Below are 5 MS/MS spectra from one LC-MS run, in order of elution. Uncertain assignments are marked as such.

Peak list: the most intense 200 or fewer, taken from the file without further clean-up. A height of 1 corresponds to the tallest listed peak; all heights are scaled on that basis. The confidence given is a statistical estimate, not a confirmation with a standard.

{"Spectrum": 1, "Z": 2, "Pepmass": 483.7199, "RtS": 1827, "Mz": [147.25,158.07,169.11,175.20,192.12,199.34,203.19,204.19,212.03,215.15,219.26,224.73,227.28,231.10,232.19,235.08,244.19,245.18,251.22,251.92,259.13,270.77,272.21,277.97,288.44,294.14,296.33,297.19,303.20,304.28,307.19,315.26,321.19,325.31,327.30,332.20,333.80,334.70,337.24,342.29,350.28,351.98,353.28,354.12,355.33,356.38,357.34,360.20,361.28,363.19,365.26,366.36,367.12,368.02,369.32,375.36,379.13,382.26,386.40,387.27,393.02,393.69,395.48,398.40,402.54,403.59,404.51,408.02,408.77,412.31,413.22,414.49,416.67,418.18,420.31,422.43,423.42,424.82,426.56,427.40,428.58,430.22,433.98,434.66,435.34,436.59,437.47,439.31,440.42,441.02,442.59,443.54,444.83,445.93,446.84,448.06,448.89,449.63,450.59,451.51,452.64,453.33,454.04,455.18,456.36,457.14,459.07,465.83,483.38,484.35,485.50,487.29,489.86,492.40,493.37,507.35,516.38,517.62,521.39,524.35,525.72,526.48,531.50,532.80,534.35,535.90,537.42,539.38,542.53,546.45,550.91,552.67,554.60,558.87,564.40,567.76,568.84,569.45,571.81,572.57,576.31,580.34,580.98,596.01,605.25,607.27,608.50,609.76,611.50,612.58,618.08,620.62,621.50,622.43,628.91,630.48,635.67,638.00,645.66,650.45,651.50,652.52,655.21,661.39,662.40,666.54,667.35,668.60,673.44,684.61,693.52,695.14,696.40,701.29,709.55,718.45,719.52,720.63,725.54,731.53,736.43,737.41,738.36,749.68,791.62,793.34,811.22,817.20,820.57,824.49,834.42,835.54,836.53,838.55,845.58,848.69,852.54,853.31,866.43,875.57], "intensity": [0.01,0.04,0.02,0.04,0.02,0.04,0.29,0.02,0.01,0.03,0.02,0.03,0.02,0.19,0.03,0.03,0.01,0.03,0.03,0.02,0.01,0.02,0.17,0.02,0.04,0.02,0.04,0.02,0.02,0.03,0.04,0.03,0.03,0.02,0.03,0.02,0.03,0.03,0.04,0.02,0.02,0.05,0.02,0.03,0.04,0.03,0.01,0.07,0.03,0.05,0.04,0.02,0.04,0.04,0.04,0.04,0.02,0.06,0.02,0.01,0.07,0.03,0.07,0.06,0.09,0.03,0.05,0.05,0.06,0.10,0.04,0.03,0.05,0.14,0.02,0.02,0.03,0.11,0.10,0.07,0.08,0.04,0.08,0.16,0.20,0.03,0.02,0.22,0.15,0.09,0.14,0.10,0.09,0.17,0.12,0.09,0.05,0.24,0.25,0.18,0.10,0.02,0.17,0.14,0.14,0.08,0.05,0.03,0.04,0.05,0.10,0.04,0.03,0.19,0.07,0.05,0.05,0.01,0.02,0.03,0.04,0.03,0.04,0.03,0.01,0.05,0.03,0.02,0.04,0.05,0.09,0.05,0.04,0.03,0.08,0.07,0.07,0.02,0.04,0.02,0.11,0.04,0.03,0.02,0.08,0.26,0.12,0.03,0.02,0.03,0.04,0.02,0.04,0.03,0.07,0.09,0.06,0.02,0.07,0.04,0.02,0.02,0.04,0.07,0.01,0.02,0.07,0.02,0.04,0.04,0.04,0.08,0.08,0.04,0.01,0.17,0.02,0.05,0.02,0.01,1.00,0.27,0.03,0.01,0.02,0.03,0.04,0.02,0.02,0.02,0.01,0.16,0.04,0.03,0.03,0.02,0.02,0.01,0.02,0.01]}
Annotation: [(175.20, "y1"), (203.19, "a2"), (231.10, "b2"), (272.21, "y2"), (360.20, "b3"), (435.34, "y3"), (492.40, "y4"), (493.37, "y4 iso1"), (607.27, "y5"), (718.45, "y6-H2O"), (719.52, "y6-H2O iso1"), (736.43, "y6"), (737.41, "y6 iso1"), (835.54, "y7"), (836.53, "y7 iso1")]
Likeliest peptide: MVEDGYPR (very strong, 98%)
Precursor error: -2.5 ppm
Matched intensity: 26%
Measured neutral mass: 965.425 Da

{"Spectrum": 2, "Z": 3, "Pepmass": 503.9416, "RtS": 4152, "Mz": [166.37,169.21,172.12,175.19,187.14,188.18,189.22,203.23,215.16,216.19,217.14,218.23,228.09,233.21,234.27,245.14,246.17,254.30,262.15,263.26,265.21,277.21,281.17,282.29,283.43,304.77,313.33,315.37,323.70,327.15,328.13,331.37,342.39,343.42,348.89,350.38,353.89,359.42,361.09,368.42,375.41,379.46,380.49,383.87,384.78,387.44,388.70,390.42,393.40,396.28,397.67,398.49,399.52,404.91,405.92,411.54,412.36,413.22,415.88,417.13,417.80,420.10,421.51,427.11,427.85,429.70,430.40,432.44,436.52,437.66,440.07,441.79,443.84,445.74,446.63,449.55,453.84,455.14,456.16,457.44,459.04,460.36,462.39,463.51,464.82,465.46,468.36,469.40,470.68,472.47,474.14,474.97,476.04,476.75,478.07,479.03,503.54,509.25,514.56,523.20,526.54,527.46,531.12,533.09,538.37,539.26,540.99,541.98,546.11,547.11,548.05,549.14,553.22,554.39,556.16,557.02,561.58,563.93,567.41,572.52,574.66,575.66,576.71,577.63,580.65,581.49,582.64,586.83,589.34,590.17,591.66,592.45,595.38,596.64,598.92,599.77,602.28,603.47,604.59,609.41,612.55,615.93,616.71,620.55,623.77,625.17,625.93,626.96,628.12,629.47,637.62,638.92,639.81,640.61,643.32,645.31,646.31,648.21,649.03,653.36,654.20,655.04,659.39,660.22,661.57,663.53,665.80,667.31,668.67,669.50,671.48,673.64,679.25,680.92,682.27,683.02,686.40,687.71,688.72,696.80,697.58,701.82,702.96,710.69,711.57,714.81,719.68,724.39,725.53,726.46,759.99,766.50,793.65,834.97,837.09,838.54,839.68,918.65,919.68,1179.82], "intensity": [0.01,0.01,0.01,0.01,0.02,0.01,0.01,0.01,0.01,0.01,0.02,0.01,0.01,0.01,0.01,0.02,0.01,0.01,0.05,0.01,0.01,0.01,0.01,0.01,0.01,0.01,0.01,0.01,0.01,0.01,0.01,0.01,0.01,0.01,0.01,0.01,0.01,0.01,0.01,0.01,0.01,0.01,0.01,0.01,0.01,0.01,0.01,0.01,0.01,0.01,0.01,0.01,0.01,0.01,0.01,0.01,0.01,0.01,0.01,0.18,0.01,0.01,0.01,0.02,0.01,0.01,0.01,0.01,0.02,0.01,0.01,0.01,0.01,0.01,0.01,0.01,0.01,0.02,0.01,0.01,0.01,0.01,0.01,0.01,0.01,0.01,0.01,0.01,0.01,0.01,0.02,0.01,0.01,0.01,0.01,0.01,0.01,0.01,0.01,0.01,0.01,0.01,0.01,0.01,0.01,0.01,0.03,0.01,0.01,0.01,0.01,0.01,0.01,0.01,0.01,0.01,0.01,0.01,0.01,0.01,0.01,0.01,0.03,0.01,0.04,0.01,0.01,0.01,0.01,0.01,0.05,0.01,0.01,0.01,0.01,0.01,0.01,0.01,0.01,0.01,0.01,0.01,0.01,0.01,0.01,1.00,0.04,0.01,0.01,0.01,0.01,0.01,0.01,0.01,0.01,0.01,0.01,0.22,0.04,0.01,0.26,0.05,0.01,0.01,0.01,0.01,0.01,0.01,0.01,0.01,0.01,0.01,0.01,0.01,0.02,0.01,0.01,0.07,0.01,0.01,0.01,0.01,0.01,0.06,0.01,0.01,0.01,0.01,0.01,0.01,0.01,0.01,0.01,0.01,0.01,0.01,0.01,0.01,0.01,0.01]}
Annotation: [(245.14, "b2-NH3"), (262.15, "b2"), (417.13, "y10+++"), (540.99, "y8++"), (576.71, "y9++"), (625.17, "y10++"), (682.27, "y11++")]
Likeliest peptide: FNPAIHALWERR (moderate, 75%)
Measured neutral mass: 1508.803 Da

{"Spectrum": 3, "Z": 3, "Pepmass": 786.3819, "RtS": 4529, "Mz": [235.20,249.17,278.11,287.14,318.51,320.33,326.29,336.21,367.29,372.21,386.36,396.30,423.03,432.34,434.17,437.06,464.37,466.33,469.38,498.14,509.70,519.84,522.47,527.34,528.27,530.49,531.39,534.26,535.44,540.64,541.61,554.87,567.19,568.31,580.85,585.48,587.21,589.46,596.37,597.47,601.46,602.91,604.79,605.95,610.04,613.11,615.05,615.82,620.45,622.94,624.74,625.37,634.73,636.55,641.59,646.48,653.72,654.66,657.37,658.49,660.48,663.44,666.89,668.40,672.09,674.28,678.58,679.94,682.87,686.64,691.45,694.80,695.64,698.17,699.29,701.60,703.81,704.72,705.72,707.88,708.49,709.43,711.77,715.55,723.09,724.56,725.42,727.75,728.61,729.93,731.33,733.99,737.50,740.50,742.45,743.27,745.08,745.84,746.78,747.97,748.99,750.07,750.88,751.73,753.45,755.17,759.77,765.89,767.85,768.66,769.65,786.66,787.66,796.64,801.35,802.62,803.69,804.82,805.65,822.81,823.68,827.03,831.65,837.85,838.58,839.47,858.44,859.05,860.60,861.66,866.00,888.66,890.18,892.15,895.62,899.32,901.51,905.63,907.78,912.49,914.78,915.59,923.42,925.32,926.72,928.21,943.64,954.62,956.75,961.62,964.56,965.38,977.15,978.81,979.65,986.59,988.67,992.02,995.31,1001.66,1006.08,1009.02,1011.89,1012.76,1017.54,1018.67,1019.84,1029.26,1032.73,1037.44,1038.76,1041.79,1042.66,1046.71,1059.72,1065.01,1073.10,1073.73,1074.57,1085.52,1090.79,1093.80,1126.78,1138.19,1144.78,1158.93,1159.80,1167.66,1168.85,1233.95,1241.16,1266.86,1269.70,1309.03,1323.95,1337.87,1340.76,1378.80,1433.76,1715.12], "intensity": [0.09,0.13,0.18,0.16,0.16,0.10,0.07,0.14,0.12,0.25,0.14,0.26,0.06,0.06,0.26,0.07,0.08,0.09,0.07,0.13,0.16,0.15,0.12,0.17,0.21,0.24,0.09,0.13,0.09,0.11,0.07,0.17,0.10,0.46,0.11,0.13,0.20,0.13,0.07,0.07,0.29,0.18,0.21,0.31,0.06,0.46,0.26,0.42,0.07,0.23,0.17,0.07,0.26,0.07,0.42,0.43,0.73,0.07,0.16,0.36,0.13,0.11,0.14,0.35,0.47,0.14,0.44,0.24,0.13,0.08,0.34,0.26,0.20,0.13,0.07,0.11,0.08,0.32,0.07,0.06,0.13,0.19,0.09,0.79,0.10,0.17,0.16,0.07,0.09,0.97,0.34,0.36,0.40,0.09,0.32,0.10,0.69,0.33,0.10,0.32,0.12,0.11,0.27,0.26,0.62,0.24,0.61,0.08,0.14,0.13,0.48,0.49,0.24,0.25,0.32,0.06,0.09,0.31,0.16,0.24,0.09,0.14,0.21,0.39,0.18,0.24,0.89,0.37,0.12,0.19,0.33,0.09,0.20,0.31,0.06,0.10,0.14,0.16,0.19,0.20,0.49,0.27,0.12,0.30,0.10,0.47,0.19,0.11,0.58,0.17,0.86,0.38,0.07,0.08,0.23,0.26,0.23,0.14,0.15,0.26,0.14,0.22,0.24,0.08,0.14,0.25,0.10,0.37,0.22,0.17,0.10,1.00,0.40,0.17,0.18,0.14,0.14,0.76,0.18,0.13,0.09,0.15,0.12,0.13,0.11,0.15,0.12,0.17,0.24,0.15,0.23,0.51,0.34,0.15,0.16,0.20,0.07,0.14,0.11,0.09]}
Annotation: nothing assigned
Likeliest peptide: not identified
Measured neutral mass: 2356.124 Da

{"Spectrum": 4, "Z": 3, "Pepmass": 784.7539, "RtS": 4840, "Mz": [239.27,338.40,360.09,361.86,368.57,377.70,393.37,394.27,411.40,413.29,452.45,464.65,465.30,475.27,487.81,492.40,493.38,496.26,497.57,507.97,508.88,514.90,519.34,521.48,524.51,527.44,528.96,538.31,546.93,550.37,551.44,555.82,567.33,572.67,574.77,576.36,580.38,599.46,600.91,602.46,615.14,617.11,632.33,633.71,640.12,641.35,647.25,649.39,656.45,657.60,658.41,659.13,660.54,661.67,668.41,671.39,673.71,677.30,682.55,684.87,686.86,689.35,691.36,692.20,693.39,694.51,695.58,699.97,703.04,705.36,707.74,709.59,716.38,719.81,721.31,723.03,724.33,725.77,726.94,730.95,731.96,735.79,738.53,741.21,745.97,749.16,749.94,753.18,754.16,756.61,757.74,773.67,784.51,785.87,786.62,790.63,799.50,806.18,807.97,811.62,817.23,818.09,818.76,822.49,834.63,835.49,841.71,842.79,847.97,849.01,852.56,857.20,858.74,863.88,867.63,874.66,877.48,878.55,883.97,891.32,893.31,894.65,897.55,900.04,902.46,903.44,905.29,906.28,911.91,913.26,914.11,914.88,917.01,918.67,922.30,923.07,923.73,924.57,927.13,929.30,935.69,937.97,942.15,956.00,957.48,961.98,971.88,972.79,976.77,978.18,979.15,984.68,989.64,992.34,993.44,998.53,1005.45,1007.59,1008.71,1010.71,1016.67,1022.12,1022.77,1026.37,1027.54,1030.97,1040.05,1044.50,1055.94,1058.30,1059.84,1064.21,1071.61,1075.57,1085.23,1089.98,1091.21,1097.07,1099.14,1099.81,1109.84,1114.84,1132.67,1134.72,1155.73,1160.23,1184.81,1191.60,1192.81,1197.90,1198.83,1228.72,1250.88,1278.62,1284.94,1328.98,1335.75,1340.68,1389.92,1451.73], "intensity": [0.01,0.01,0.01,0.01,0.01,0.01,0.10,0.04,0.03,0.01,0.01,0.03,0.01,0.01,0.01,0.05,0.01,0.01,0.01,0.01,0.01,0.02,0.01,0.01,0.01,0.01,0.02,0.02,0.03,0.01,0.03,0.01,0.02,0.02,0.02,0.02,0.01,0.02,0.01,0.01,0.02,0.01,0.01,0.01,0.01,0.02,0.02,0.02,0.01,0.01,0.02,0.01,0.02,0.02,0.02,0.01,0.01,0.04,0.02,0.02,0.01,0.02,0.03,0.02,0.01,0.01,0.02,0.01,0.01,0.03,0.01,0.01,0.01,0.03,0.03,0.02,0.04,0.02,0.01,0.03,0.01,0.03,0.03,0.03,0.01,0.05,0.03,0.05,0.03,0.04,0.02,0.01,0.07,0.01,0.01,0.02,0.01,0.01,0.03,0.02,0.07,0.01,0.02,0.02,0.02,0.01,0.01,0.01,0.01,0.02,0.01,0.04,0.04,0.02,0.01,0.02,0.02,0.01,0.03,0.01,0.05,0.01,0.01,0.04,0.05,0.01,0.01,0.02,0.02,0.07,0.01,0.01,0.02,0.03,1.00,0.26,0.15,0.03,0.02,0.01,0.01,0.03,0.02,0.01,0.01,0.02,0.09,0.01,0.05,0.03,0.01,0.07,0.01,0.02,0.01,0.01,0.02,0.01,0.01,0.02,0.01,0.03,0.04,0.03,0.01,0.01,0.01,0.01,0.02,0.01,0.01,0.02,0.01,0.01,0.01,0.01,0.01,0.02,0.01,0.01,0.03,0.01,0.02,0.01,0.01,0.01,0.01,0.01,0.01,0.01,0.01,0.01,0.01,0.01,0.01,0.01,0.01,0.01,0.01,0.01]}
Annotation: [(393.37, "b4-H2O"), (411.40, "b4"), (922.30, "y18++"), (971.88, "y19++"), (1022.12, "y20++")]
Likeliest peptide: [Gln->pyro-Glu]-QVVTVPLGEGGEEKESGVSRLAK (moderate, 65%)
Measured neutral mass: 2351.240 Da

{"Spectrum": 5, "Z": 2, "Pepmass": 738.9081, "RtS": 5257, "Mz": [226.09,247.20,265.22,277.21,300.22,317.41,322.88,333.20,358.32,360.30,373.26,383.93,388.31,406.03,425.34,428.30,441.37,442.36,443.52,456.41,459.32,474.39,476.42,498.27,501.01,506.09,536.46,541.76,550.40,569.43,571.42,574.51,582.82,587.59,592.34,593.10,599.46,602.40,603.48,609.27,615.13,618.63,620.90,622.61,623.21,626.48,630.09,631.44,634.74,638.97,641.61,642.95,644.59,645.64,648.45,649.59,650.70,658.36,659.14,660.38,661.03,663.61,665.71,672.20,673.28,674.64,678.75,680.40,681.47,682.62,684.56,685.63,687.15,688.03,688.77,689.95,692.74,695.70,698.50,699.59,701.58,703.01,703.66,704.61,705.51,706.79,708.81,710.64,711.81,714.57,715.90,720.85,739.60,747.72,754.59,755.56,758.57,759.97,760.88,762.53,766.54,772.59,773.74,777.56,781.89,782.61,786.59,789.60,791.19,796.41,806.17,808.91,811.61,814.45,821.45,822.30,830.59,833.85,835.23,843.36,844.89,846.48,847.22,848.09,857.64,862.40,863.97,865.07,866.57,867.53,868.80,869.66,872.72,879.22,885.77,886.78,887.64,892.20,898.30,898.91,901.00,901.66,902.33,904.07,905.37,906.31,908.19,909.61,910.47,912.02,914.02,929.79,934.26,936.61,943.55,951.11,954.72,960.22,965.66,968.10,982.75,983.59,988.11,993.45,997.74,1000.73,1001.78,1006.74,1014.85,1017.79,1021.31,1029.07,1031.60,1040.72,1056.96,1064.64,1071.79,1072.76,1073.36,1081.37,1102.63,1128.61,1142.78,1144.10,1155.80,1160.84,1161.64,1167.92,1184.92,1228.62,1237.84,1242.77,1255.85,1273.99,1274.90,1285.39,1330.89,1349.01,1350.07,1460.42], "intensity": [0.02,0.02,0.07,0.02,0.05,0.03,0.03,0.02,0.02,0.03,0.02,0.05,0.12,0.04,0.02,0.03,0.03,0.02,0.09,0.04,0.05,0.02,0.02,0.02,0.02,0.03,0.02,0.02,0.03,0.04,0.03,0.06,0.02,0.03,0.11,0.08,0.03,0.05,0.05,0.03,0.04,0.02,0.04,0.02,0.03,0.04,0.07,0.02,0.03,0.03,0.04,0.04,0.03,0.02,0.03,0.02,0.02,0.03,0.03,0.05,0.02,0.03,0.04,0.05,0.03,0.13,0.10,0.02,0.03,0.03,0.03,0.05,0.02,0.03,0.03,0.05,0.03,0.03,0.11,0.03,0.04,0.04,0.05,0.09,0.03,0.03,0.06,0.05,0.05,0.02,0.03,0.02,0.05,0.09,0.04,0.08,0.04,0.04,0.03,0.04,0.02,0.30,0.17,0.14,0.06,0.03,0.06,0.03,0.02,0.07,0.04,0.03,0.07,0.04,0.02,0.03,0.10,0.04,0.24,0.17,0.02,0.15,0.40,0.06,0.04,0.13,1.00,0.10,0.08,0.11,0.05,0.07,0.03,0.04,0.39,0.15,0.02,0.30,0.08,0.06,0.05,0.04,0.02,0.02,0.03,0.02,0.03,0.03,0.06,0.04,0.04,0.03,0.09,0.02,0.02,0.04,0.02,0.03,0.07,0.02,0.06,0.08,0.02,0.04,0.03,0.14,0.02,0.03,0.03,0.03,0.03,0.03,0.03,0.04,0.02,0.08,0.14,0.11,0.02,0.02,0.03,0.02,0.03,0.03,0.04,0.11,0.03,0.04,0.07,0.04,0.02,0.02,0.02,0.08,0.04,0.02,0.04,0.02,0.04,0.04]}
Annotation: [(265.22, "a2"), (317.41, "y3"), (388.31, "b3-H2O"), (443.52, "y8++"), (459.32, "b4-H2O"), (592.34, "b5"), (602.40, "y5"), (674.64, "y12++"), (698.50, "y6-NH3"), (699.59, "y6-NH3 iso1"), (754.59, "y7-H2O"), (755.56, "y7-NH3"), (762.53, "b7"), (772.59, "y7"), (773.74, "y7 iso1"), (885.77, "y8"), (886.78, "y8 iso1"), (982.75, "y9-H2O"), (1000.73, "y9"), (1001.78, "y9 iso1"), (1031.60, "b9"), (1071.79, "y10"), (1072.76, "y10 iso1"), (1160.84, "b10"), (1161.64, "b10 iso1"), (1184.92, "y11"), (1255.85, "b11-H2O")]
Likeliest peptide: EYLADIGLREIGK (very strong, 99%)
Precursor error: +2.2 ppm
Matched intensity: 24%
Measured neutral mass: 1475.802 Da

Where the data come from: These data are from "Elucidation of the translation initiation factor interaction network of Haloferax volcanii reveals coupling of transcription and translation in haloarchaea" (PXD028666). Sample organism: Haloferax volcanii. The study maps the protein-protein interaction network of archaeal translation initiation factors and RNA polymerase subunits in Haloferax volcanii. N-terminally His6-tagged baits were overproduced in deletion or wild-type strains, affinity isolated under high salt, and co-isolated proteins identified by LC-MS/MS, with DHFR-overproducing and empty-vector strains as negative controls, in three biological replicates. Experimental condition: material: cytoplasmic extract, nickel affinity eluate; extract: His6-tag co-affinity isolation, tryptic digest. The digest was prepared with trypsin. The fragmentation method was CID, and the measurements were made on LTQ Orbitrap Velos. Low-resolution MS/MS; allow 0.5 m/z on fragment masses.